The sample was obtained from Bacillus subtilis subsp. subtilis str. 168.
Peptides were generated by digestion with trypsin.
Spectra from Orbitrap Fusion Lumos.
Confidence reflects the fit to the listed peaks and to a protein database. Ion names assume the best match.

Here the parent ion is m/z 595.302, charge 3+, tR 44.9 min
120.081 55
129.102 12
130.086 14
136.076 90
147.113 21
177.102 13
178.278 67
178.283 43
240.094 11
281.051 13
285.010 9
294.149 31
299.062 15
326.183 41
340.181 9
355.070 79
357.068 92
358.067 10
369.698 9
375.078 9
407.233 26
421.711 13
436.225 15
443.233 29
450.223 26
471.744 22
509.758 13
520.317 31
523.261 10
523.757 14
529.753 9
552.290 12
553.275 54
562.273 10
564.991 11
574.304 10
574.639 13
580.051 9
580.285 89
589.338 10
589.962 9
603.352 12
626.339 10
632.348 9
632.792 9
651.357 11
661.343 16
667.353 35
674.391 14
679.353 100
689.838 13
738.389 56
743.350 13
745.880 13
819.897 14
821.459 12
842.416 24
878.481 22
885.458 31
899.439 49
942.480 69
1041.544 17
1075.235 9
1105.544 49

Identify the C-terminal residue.
K (lysine).

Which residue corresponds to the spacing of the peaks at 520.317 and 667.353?
A difference of 147.036 is observed; it matches methionine (M) with oxidation, residue mass 147.035.

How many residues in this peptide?
Number of residues: 16.

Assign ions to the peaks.
y1 147.113
y2 294.149
y3 407.233
y4 520.317
y5 667.353
y6 738.389
y6++ 369.698
y7 885.458
y7++ 443.233
y8 942.480
y8++ 471.744
y9 1105.544
y9++ 553.275
b6 580.285
b7 679.353
b7++ 340.181
b8 842.416
b8++ 421.711
b9 899.439
b9++ 450.223
b10++ 523.757
b12++ 632.792
b14++ 745.880
y1-NH3 130.086
y5-CH4SO 603.352
y6-CH4SO 674.391
y7-CH4SO 821.459
y8-CH4SO 878.481
y9-CH4SO 1041.544
b6-H2O 562.273
b7-H2O 661.343
a2 129.102
a6 552.290
a7 651.357
immonium F 120.081
immonium Y 136.076

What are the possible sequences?
GVHTNAVYGFAM[Oxidation]ILM[Oxidation]K (confidence 0.99)

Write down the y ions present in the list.
y1, y2, y3, y4, y5, y6, y7, y8 and y9.